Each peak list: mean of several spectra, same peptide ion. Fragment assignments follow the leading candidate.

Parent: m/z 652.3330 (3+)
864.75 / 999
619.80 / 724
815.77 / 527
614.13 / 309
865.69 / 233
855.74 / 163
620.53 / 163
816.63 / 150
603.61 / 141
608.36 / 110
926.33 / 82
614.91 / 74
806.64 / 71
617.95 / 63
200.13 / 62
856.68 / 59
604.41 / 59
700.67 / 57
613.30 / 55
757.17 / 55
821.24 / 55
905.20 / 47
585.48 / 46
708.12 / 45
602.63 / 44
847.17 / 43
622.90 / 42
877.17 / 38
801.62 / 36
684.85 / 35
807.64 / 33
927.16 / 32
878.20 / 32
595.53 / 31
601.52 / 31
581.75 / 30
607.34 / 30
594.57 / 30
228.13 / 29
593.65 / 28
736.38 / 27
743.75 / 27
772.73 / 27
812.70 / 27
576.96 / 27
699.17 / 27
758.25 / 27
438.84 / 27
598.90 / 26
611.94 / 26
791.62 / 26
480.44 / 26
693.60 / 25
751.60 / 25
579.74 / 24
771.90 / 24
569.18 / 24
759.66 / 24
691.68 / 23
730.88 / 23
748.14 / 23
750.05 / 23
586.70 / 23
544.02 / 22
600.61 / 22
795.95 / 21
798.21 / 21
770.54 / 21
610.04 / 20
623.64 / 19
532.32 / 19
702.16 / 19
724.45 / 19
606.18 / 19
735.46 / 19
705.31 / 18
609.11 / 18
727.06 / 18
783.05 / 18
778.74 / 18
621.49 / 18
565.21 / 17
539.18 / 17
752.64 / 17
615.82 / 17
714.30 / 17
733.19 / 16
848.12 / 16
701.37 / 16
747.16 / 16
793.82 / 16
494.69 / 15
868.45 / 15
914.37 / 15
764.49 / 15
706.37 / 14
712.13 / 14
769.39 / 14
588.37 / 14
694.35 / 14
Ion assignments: 864.75 (y14++), 228.13 (b2+), 770.54 (b7+), 603.61 (b15+++), 815.77 (y14-H3PO4++), 608.36 (y15-H2O+++), 200.13 (a2+), 619.80 (precursor-H3PO4+++)
Candidate: NISQITIKT[+79.9663]NDDEKKK (0.90) or NISQIT[+79.9663]IKTNDDEKKK (0.05)
Same sequence; the site is what is uncertain.
PTMs: phosphorylation on T9
Formula: C79H140N23O32P
Explained intensity: 43%
Cleavages seen: 3 of 15

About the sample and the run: In terms of species, the sample is from Plasmodium falciparum. Ions fragmented via CID. The fragment scans are low resolution (about ±0.5 m/z).